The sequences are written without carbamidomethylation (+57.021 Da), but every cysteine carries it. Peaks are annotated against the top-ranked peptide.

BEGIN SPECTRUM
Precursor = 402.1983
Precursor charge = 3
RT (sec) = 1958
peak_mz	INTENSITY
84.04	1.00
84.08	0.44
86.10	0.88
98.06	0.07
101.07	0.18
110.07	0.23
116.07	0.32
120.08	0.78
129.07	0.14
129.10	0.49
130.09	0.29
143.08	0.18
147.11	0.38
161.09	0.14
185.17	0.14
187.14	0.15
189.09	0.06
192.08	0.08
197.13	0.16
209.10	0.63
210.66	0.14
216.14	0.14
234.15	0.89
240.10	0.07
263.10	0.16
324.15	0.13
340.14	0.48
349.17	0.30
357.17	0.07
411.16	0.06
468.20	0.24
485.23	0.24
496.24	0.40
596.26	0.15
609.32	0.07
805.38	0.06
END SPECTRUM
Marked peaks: 147.11 is y1; 234.15 is y2; 349.17 is y3; 496.24 is y4; 609.32 is y5; 209.10 is b2; 340.14 is b3; 468.20 is b4; 596.26 is b5; 129.10 is y1-H2O; 130.09 is y1-NH3; 216.14 is y2-H2O; 263.10 is int FD; 84.04 is immonium Q-NH3; 84.08 is immonium K-NH3; 86.10 is immonium L/I; 101.07 is immonium Q; 110.07 is immonium H; 120.08 is immonium F
Top hit: AHMQQLFDSK, firm, 99%
Chemical formula: C52H81N15O16S; Precursor mass error: +2.0 ppm; Bonds covered: 8 of 9; Protein: 60S ribosomal protein L18a (BN1205_072060, B9PLQ2); Organism: Toxoplasma gondii; Measured neutral mass: 1203.573 Da

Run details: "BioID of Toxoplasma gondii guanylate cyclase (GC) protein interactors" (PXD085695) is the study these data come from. Species of origin: Toxoplasma gondii RH. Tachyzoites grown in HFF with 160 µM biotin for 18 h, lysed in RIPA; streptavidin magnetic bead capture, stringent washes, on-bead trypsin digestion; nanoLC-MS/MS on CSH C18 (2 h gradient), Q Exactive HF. Sample details: strain: RH; material: tachyzoites (purified from human foreskin fibroblasts); treatment: biotin 160 µM; time: 18 h; medium: D10 medium on human foreskin fibroblasts; extract: streptavidin pull-down of biotinylated proteins, on-bead trypsin digest. Digestion: trypsin.